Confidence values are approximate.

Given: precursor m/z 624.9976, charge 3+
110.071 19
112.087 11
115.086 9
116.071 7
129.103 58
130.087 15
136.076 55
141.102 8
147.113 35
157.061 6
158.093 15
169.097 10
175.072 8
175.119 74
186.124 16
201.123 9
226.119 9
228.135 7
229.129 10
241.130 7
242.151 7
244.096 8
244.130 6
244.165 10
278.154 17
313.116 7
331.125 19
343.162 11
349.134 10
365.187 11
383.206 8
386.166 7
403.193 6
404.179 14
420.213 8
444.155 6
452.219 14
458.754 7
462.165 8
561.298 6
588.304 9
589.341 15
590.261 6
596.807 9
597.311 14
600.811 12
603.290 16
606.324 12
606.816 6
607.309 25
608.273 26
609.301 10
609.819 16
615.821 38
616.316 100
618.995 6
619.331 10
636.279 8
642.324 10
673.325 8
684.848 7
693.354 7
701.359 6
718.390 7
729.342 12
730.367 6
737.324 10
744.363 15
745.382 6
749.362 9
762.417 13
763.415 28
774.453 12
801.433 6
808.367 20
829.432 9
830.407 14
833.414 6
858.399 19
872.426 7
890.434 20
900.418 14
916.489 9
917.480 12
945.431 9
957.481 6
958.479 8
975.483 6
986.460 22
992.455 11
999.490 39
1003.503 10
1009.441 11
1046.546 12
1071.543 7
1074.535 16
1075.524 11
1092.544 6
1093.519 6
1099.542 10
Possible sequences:
* VRQEESEQIK(+57.02)TLNNK: 40%
* something unlisted: 60%
Labelled peaks: y1-H2O (129.103) | y1 (147.113) | b8 (986.460) | b7 (858.399) | y1-NH3 (130.087) | y5 (589.341) | a7 (830.407) | y6 (774.453) | b6 (729.342) | b6++ (365.187) | imm. R-NH3 (112.087) | b9 (1099.542) | b5 (642.324) | precursor-NH3+++ (619.331) | a9 (1071.543) | b11-NH3++ (684.848) | b11++ (693.354) | precursor-H2O+++ (618.995) | y2-NH3 (244.130) | y12++ (745.382) | a6 (701.359)

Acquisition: The sample is from Homo sapiens. Experimental condition: material: integrin adhesion complexes from keratinocytes; time: 72 h culture; extract: DTBP-crosslinked integrin adhesion complex isolation, in-gel trypsin digestion. The protease here was trypsin. Data acquired on Q Exactive HF.